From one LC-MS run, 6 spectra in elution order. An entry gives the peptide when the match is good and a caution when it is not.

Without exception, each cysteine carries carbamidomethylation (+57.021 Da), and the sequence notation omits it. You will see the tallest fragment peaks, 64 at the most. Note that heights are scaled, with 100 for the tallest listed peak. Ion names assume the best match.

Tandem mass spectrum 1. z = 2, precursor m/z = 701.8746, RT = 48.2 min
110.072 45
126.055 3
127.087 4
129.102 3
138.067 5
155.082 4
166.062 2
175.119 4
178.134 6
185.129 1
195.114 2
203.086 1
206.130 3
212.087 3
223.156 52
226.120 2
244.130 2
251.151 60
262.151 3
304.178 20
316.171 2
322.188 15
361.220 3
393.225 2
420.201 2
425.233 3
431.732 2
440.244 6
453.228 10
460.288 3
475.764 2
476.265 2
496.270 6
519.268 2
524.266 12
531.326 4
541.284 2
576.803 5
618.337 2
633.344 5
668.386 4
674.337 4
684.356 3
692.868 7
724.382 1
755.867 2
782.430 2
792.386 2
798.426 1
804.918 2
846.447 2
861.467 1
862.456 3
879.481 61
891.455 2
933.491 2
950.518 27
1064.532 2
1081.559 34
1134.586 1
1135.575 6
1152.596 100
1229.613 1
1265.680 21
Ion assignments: 110.072 (Imm-H), 175.119 (y1), 185.129 (LA internal), 203.086 (AM internal), 223.156 (a2), 251.151 (b2), 262.151 (y2), 304.178 (b3-H2O), 316.171 (LAM internal), 322.188 (b3), 361.220 (y3), 420.201 (APNH internal), 425.233 (a4), 431.732 (y8-NH3++), 440.244 (y8++), 453.228 (b4), 460.288 (y4), 475.764 (y9++), 496.270 (a5), 519.268 (PNHAV internal), 524.266 (b5), 531.326 (y5), 541.284 (y10++), 576.803 (y11++), 618.337 (PNHAVV internal), 633.344 (y12++), 668.386 (y6), 692.868 (prec-H2O++), 782.430 (y7), 861.467 (y8-H2O), 862.456 (y8-NH3), 879.481 (y8), 933.491 (y9-NH3), 950.518 (y9), 1064.532 (y10-NH3), 1081.559 (y10), 1134.586 (y11-H2O), 1135.575 (y11-NH3), 1152.596 (y11), 1265.680 (y12)
Peptide call: HLAMAPNHAVVSR - near certain, 99%
Mass error: +3.4 ppm | Residues the ladder does not order: none

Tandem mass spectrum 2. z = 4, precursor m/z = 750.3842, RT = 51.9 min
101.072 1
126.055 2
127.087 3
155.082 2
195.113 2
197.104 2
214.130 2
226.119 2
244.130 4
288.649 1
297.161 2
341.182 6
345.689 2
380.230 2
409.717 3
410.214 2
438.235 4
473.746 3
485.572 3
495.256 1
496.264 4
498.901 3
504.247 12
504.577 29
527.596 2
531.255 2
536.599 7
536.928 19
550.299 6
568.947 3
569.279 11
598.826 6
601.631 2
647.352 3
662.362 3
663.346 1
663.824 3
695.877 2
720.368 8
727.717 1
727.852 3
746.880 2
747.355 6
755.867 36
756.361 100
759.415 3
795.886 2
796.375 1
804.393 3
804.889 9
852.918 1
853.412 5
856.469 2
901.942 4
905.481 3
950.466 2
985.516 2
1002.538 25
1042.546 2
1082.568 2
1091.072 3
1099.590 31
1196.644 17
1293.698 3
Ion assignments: 101.072 (Imm-Q), 127.087 (GP-CO internal), 155.082 (GP internal), 195.113 (PP internal), 197.104 (b2-NH3), 214.130 (b2), 226.119 (y2-H2O), 244.130 (y2), 288.649 (b6-NH3++), 297.161 (b6++), 341.182 (y3), 345.689 (b7++), 380.230 (PPGK internal), 409.717 (b8++), 438.235 (y4), 473.746 (b9++), 485.572 (b14+++), 495.256 (y5), 496.264 (b5), 504.577 (b15+++), 536.928 (b16+++), 550.299 (y11++), 569.279 (b17+++), 598.826 (y12++), 601.631 (b18+++), 647.352 (y13++), 663.824 (b13++), 695.877 (y14++), 720.368 (y7), 727.852 (b14++), 747.355 (b15-H2O++), 756.361 (b15++), 795.886 (b16-H2O++), 796.375 (b16-NH3++), 804.889 (b16++), 853.412 (b17++), 901.942 (b18++), 905.481 (y9), 950.466 (b19++), 1002.538 (y10), 1082.568 (y11-NH3), 1099.590 (y11), 1196.644 (y12), 1293.698 (y13)
Peptide call: GRPQGPPQQGGHQ[+0.9840]QGPPPPPPGKPQGPPPQ - likely, 65% or GRPQGPPQQ[+0.9840]GGHQQGPPPPPPGKPQGPPPQ - long shot, 15% or GRPQGPPQQGGHQQ[+0.9840]GPPPPPPGKPQGPPPQ - long shot, 10% or GRPQGPPQ[+0.9840]QGGHQQGPPPPPPGKPQGPPPQ - long shot, 5%

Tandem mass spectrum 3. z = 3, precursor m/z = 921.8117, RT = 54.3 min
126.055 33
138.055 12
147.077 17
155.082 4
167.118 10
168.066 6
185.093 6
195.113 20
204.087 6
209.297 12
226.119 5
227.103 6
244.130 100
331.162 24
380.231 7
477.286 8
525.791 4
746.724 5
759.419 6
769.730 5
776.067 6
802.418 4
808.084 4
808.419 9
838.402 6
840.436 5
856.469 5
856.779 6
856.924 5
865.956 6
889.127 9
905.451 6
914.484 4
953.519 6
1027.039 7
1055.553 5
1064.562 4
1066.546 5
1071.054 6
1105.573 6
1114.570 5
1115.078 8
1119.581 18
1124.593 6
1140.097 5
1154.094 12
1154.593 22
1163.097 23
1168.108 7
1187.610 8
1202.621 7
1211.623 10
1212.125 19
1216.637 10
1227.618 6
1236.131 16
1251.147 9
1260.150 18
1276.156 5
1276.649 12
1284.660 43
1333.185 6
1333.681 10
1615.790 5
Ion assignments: 147.077 (y1), 155.082 (PG internal), 167.118 (a2), 185.093 (SP internal), 195.113 (b2), 226.119 (y2-H2O), 227.103 (y2-NH3), 244.130 (y2), 331.162 (y3), 380.231 (PPGK internal), 477.286 (PPPGK internal), 525.791 (b11++), 838.402 (y8), 856.779 (y26+++), 856.924 (y17++), 889.127 (y27+++), 905.451 (y18++), 953.519 (b10), 1115.078 (b23-H2O++), 1187.610 (y24++), 1216.637 (b25++), 1227.618 (y25-NH3++), 1236.131 (y25++), 1251.147 (b26-H2O++), 1260.150 (b26++), 1276.156 (y26-NH3++), 1276.649 (y12), 1284.660 (y26++), 1333.185 (y27++), 1333.681 (y27++ 13C), 1615.790 (y16)
Peptide call: PPPPPGKPQGPPPQGGRPQGPPQGQSPQ at M+1 - very likely, 90%
Residues the ladder does not order: P5-G10, P13-G16, R17-G20, P21-Q25

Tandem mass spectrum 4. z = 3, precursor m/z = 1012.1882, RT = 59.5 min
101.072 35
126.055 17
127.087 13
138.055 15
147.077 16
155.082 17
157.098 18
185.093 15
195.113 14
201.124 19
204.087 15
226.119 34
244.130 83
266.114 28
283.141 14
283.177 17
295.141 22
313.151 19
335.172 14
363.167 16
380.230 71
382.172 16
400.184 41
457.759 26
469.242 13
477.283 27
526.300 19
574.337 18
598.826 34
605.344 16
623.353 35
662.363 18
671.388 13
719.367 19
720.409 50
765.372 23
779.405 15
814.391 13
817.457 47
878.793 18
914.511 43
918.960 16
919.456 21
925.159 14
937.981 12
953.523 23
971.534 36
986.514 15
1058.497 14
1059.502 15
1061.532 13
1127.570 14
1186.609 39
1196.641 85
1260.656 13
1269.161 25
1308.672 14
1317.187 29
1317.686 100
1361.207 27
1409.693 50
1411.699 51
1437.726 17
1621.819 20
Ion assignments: 101.072 (Imm-Q), 147.077 (y1), 226.119 (y2-H2O), 244.130 (y2), 283.141 (PQG internal), 283.177 (PGK internal), 380.230 (PPGK internal), 457.759 (y9++), 477.283 (PPGKP internal), 526.300 (y5), 574.337 (PPPPGK internal), 598.826 (y12++), 605.344 (PPGKPQ internal), 623.353 (y6), 720.409 (y7), 817.457 (y8), 914.511 (y9), 937.981 (y19++), 971.534 (y10), 986.514 (y20++), 1127.570 (y23++), 1196.641 (y12), 1308.672 (y27-NH3++), 1317.187 (y27++)
Peptide call: SARSPPGKPQGPPPQGGNQPQGPPPPPGKPQ - very likely, 90%
Mass error: -3.5 ppm | Residues the ladder does not order: S1-S4, P5-K8, P9-G11, P13-Q19, P20-Q21, P27-K29

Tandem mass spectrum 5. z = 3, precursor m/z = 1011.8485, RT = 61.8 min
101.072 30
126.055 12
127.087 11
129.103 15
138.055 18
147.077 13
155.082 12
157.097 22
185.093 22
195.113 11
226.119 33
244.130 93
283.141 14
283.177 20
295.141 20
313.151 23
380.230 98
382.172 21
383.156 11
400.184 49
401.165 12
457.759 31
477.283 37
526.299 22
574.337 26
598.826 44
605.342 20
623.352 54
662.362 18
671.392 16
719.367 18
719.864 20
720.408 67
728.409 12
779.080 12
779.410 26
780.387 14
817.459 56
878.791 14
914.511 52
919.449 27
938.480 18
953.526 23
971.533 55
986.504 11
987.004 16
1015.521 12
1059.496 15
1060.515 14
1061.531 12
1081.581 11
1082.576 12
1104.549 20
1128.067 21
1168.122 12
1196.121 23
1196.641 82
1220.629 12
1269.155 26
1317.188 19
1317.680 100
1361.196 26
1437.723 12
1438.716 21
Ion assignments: 101.072 (Imm-Q), 127.087 (PG-CO internal), 147.077 (y1), 155.082 (PG internal), 157.097 (a2), 185.093 (b2), 195.113 (PP internal), 226.119 (y2-H2O), 244.130 (y2), 283.141 (PQG internal), 283.177 (PGK internal), 295.141 (b3-H2O), 313.151 (b3), 380.230 (PPGK internal), 382.172 (b4-H2O), 383.156 (b4-NH3), 400.184 (b4), 457.759 (y9++), 477.283 (PPGKP internal), 526.299 (y5), 574.337 (PPPPGK internal), 598.826 (y12++), 605.342 (PPGKPQ internal), 623.352 (y6), 720.408 (y7), 779.410 (b8), 817.459 (y8), 914.511 (y9), 919.449 (b19++), 938.480 (y19++), 971.533 (y10), 986.504 (b10-H2O), 987.004 (y20++), 1060.515 (b22++), 1061.531 (b11), 1082.576 (y11-NH3), 1128.067 (y23++), 1196.641 (y12), 1220.629 (y25++), 1269.155 (y26++), 1317.680 (y27++), 1361.196 (y28++)
Peptide call: SPQSPPGKPQGPPPQGGNQ[+0.9840]PQGPPPPPGKPQ - long shot, 35% or SPQSPPGKPQGPPPQGGN[+0.9840]QPQGPPPPPGKPQ - long shot, 35% or SPQSPPGKPQGPPPQ[+0.9840]GGNQPQGPPPPPGKPQ - long shot, 30%

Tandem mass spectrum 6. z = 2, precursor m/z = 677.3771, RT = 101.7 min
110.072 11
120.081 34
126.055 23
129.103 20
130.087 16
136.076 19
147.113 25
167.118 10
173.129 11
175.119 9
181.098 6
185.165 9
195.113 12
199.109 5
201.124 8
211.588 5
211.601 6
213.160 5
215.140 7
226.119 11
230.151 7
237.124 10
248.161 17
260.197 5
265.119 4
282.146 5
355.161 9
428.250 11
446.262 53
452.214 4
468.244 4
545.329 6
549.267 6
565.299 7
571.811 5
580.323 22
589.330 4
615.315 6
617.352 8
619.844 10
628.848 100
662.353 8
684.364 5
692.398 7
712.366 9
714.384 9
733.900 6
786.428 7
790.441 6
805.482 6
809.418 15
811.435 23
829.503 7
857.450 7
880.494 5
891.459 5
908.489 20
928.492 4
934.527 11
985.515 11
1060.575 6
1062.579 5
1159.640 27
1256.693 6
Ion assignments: 120.081 (Imm-F), 129.103 (y1-H2O), 130.087 (y1-NH3), 147.113 (y1), 167.118 (a2), 181.098 (PT-H2O internal), 195.113 (b2), 199.109 (PT internal), 226.119 (PQ internal), 230.151 (y2-H2O), 248.161 (y2), 355.161 (PQE internal), 428.250 (y4-H2O), 446.262 (y4), 452.214 (PPQE internal), 468.244 (PQEI internal), 545.329 (y5), 549.267 (b5), 565.299 (PPQEI internal), 571.811 (y10-NH3++), 580.323 (y10++), 615.315 (PQEIF internal), 619.844 (y11-H2O++), 628.848 (y11++), 662.353 (b6), 692.398 (y6), 712.366 (PPQEIF internal), 714.384 (PQEIFV internal), 805.482 (y7), 809.418 (b7), 880.494 (a8), 891.459 (b8-NH3), 908.489 (b8), 934.527 (y8), 1062.579 (y9), 1159.640 (y10), 1256.693 (y11)
Peptide call: PPPQEIFVPTTK - near certain, 99%
Mass error: +4.2 ppm | Residues the ladder does not order: P9-T10

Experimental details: Organism(s): Homo sapiens. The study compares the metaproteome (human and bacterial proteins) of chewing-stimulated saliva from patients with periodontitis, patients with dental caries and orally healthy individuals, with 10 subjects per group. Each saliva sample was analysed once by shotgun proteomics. Sample details: material: stimulated saliva; extract: LysC and trypsin digest; method: nano-LC C18 reversed phase, Q Exactive HF, top12 DDA HCD. Tandem mass spectra were obtained by HCD.